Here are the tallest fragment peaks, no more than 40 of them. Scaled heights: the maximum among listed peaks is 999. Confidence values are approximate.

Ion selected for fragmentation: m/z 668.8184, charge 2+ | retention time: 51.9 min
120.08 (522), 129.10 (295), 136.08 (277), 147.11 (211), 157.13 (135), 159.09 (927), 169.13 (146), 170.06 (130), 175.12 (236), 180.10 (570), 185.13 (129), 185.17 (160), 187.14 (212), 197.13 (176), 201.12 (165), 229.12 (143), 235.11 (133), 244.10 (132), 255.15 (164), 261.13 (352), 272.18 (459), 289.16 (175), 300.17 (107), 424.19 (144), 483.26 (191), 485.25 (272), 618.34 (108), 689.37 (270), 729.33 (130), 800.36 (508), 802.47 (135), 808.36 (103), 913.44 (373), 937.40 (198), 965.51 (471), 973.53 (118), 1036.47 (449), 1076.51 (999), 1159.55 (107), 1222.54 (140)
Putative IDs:
1. IM[+15.9949]YLAEDYFR (prob. 99%)
Modified residues: oxidation on M2; Chemical formula: C62H89N13O18S; Precursor error: +4.0 ppm; Cleavages seen: 6 of 9; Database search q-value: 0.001; Neutral mass: 1335.622 Da
Peak assignments: 1076.51: y8, 120.08: imm F, 800.36: y6, 913.44: y7, 261.13: b2, 136.08: imm Y, 485.25: y3, 175.12: y1, 197.13: b2-CH4SO, 424.19: b3, 729.33: y5

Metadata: The sample: organism: Colpophyllia natans; material: coral nubbin (tissue with skeleton). Digestion: trypsin. Acquired on Orbitrap Fusion Lumos.